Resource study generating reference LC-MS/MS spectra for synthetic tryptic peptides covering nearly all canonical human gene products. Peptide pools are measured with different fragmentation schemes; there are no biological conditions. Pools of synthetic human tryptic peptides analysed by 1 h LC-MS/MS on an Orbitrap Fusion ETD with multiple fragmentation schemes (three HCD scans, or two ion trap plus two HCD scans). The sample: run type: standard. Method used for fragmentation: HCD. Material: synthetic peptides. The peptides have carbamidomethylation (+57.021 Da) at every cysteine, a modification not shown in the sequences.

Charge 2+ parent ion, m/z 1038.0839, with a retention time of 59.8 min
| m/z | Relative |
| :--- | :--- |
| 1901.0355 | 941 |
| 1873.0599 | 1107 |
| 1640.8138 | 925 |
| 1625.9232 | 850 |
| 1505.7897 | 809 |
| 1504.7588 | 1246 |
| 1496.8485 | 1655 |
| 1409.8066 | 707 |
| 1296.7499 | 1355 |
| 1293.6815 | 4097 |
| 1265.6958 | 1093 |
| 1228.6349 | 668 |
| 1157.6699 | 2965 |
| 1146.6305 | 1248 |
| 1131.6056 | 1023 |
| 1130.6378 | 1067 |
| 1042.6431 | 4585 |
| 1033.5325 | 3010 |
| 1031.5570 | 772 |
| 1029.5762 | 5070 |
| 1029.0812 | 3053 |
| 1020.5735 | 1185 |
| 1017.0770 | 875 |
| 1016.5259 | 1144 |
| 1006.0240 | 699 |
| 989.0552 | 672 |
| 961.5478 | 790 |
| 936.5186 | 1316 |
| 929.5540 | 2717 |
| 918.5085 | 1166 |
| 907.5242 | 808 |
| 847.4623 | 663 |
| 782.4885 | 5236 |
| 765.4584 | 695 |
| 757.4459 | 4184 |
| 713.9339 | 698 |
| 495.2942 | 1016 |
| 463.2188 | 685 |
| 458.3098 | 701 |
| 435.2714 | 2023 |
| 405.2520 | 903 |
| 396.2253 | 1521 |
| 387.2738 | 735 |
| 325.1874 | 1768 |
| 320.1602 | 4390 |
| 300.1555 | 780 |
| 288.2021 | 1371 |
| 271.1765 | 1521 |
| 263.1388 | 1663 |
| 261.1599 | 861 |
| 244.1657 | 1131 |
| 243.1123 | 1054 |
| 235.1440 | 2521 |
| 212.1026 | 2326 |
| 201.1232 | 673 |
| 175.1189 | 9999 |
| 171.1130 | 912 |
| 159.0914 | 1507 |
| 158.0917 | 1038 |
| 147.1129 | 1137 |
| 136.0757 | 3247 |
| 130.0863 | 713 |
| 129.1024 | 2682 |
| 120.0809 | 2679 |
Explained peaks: immonium F (120.0809), immonium Y (136.0757), y1-NH3 (158.0917), int GL (171.1130), y1 (175.1189), int SL (201.1232), int PN (212.1026), a2 (235.1440), int LF (261.1599), b2 (263.1388), y2-NH3 (271.1765), y2 (288.2021), int GLE (300.1555), b3 (320.1602), int PNL (325.1874), y3 (387.2738), int PNLA (396.2253), y4 (458.3098), int YGLE (463.2188), int PNLAV (495.2942), y12++ (713.9339), y13++ (757.4459), y7-NH3 (765.4584), y7 (782.4885), b8 (918.5085), y8 (929.5540), p-H2O++ (1029.0812), p-NH3++ (1029.5762), b9 (1033.5325), y9 (1042.6431), b10 (1146.6305), y10 (1157.6699), a11 (1265.6958), b11 (1293.6815), y11-NH3 (1296.7499), y12-NH3 (1409.8066), y13-NH3 (1496.8485), b13 (1504.7588), y14-NH3 (1625.9232), a17 (1873.0599), b17 (1901.0355)
Leading candidate: VYGLESLRDLFPNLAVIR
Certainty: firm
Monoisotopic mass: 2074.1575 Da | Backbone bonds with an ion: 13 of 17 | Neutral mass: 2074.153 Da | Residues whose order the peaks leave open: V1-Y2, L4-E5, L7-R8, P12-N13